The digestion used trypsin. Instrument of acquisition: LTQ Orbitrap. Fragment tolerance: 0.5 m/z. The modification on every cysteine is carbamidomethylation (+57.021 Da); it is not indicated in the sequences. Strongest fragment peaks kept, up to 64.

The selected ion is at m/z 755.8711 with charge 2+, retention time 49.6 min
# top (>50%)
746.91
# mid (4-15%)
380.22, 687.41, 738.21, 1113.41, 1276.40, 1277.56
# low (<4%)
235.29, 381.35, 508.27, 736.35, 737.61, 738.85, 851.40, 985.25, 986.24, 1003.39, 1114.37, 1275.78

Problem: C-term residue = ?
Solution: Lysine, symbol K.

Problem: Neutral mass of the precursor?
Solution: Take the m/z, subtract 1.00728, multiply what remains by 2, and you get 1509.728 Da.

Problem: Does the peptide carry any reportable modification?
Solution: Yes; a heavy SILAC label on K12.

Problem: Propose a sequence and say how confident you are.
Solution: HPYFDDLDNQIK[+6.0201]
Probability: 0.99

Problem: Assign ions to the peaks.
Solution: 380.22 b3-H2O, 381.35 b3-H2O iso1, 508.27 y4, 687.41 y11^2+, 736.35 y6, 746.91 prec-H2O^2+, 851.40 y7, 985.25 b8-H2O, 986.24 b8-H2O iso1, 1003.39 b8, 1113.41 y9, 1114.37 y9 iso1, 1276.40 y10, 1277.56 y10 iso1